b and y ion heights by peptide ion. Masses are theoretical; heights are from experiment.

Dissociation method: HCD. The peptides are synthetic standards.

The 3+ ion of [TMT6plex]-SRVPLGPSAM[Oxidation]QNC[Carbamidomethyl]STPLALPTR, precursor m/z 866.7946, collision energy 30
- 175.119;40 y1
- 373.219;70 y3
- 384.242;10 y7 2+
- 486.303;30 y4
- 512.311;20 b8 2+
- 547.830;40 b9 2+
- 557.341;30 y5
- 572.372;20 b3
- 621.347;20 b10 2+
- 742.398;10 b12 2+
- 767.477;100 y7
- 868.525;30 y8
- 916.453;20 b15 2+
- 955.557;40 y9
- 1057.040;10 b18 2+
- 1094.652;10 b9
- 1113.582;10 b19 2+
- 1115.588;40 y10
- 1229.631;40 y11
- 1357.689;20 y12

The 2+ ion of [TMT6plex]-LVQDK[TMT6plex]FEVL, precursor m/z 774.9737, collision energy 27
- 231.170;2 y2
- 343.254;22 b1
- 442.323;19 b2
- 521.837;9 b5 2+
- 570.381;6 b3
- 595.371;16 b6 2+
- 659.892;79 b7 2+
- 685.408;38 b4
- 709.426;100 b8 2+
- 864.539;27 y5
- 979.566;3 y6
- 1107.625;7 y7
- 1206.693;8 y8

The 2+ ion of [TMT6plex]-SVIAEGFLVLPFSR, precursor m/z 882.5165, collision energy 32
- 175.119;30 y1
- 262.151;8 y2
- 317.202;64 b1
- 409.219;3 y3
- 416.271;100 b2
- 506.272;73 y4
- 529.355;88 b3
- 600.392;51 b4
- 619.356;36 y5
- 718.425;19 y6
- 729.434;60 b5
- 786.456;26 b6
- 831.509;20 y7
- 933.524;38 b7
- 978.577;10 y8
- 1035.599;50 y9
- 1046.608;31 b8
- 1145.677;40 b9
- 1164.641;24 y10
- 1235.678;45 y11
- 1258.761;31 b10
- 1348.762;30 y12
- 1447.831;11 y13

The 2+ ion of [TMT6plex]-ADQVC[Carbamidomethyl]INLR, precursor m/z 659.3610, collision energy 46
- 175.119;59 y1
- 288.203;9 y2
- 301.207;20 b1
- 402.246;7 y3
- 416.234;79 b2
- 515.330;5 y4
- 544.293;100 b3
- 643.361;45 b4
- 675.361;7 y5
- 774.429;3 y6
- 803.392;21 b5
- 902.488;15 y7
- 1017.515;3 y8
- 1030.519;2 b7

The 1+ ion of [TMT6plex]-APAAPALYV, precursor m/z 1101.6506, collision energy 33
- 281.150;3 y2
- 301.207;59 b1
- 394.234;2 y3
- 398.260;7 b2
- 469.297;49 b3
- 540.334;100 b4
- 562.324;20 y5
- 633.361;4 y6
- 637.387;4 b5
- 708.424;27 b6
- 801.451;11 y8
- 821.508;25 b7
- 984.572;10 b8

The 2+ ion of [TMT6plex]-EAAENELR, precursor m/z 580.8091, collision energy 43
- 175.119;100 y1
- 288.203;99 y2
- 359.213;38 b1
- 417.246;4 y3
- 430.250;36 b2
- 501.287;46 b3
- 531.289;24 y4
- 630.330;56 b4
- 660.331;3 y5
- 731.368;8 y6
- 744.373;52 b5
- 802.405;32 y7
- 873.415;38 b6

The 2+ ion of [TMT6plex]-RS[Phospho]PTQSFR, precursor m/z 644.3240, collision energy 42
- 175.119;94 y1
- 322.187;17 y2
- 386.271;43 b1
- 409.219;20 y3
- 537.278;12 y4
- 638.326;6 y5
- 735.378;100 y6

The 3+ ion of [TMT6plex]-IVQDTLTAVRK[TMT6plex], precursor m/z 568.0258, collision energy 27
- 343.254;11 b1
- 351.745;2 y4 2+
- 376.276;6 y1
- 442.323;2 b2
- 509.335;100 y7 2+
- 630.877;5 y9 2+
- 663.901;3 b10 2+
- 680.411;13 y10 2+
- 685.408;21 b4
- 899.540;1 b6

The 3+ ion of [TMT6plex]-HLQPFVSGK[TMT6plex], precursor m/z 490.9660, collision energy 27
- 240.660;1 b2 2+
- 260.668;2 y3 2+
- 304.690;47 b3 2+
- 310.202;2 y4 2+
- 353.216;30 b4 2+
- 367.229;10 b1
- 376.276;38 y1
- 426.750;35 b5 2+
- 432.263;26 y6 2+
- 433.297;29 y2
- 476.284;6 b6 2+
- 480.313;16 b2
- 519.800;3 b7 2+
- 520.329;100 y3
- 608.372;83 b3
- 619.398;45 y4
- 766.466;7 y5
- 852.493;6 b5
- 863.519;10 y6

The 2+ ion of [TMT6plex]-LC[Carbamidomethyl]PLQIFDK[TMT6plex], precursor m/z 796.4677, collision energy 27
- 343.254;36 b1
- 376.276;100 y1
- 491.303;10 y2
- 503.285;52 b2
- 625.344;16 y8 2+
- 638.371;22 y3
- 713.422;12 b4
- 751.455;16 y4
- 841.480;19 b5
- 879.514;8 y5
- 954.564;20 b6
- 1089.651;43 y7
- 1101.633;9 b7
- 1216.660;57 b8
- 1249.681;25 y8

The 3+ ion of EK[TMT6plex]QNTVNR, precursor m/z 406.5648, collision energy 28
- 175.119;39 y1
- 289.162;82 y2
- 388.230;75 y3
- 487.308;100 b2
- 489.278;69 y4
- 544.822;9 y7 2+
- 603.321;50 y5
- 615.366;15 b3
- 731.379;8 y6

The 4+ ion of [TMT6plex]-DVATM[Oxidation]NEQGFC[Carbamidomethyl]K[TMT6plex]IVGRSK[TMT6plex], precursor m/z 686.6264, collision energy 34
- 338.719;7 y4 2+
- 345.197;100 b1
- 376.276;57 y1
- 388.253;11 y5 2+
- 415.952;5 y7 3+
- 444.266;60 b2
- 463.308;35 y2
- 515.303;81 b3
- 518.318;11 y9 3+
- 537.325;17 y10 3+
- 580.011;54 y11 3+
- 616.350;70 b4
- 623.026;15 y12 3+
- 661.040;19 y13 3+
- 676.430;13 y4
- 703.439;29 y8 2+
- 763.386;18 b5
- 776.974;18 y9 2+
- 800.436;10 y17 3+
- 805.484;100 y10 2+
- 869.514;49 y11 2+
- 991.056;12 y13 2+
- 1184.611;12 b17 2+

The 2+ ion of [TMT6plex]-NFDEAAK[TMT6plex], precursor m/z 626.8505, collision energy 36
- 344.213;42 b1
- 376.276;51 y1
- 447.313;33 y2
- 491.282;21 b2
- 518.350;42 y3
- 606.308;100 b3
- 647.393;71 y4
- 735.351;43 b4
- 762.419;26 y5
- 806.388;37 b5
- 877.425;28 b6
- 909.488;37 y6

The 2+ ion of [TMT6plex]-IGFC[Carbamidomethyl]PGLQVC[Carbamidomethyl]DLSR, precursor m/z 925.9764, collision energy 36
- 175.119;43 y1
- 262.151;9 y2
- 343.254;68 b1
- 375.235;100 y3
- 400.276;46 b2
- 490.262;12 y4
- 547.344;48 b3
- 650.293;13 y5
- 707.375;76 b4
- 749.361;13 y6
- 804.428;2 b5
- 861.449;36 b6
- 877.420;12 y7
- 974.533;31 b7
- 990.504;6 y8
- 1047.525;13 y9
- 1102.592;36 b8
- 1144.578;84 y10
- 1201.660;12 b9
- 1304.609;29 y11
- 1361.691;3 b10
- 1451.677;12 y12
- 1476.718;27 b11
- 1508.698;54 y13
- 1676.834;12 b13